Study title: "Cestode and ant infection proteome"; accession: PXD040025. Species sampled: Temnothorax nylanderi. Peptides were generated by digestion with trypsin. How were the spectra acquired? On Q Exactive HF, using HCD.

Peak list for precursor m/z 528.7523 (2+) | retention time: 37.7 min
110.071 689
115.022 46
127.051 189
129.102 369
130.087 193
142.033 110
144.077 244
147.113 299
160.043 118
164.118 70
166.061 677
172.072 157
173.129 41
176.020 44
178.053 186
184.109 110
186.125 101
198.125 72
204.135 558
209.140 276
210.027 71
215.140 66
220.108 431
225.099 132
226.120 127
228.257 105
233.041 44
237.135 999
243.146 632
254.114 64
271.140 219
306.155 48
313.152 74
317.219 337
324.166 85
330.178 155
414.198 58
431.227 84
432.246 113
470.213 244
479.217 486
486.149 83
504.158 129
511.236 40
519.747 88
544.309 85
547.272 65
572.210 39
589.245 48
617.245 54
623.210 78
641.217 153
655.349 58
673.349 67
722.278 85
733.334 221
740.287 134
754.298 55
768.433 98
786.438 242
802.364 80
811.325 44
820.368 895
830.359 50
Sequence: VHSGEDDLGK
ID confidence: near certain
PTMs: none | Share of listed intensity explained: 54% | Observed mass: 1055.490 Da | Specificity: one end was not made by the enzyme | Residues the ladder does not order: G4-E5
Peaks accounted for: {"b2": 237.135, "y8": 820.368, "H immonium": 110.071, "y2": 204.135, "y9^2+": 479.217, "y1-18": 129.102, "y3": 317.219, "y1": 147.113, "a2": 209.140, "y9-18^2+": 470.213, "y7": 733.334, "y1-17": 130.087, "b7": 740.287, "internal HS": 225.099, "y4": 432.246, "y2-18": 186.125, "precursor-18^2+": 519.747, "b3": 324.166, "b7-18": 722.278, "y8-18": 802.364, "y5": 547.272, "b3-18": 306.155}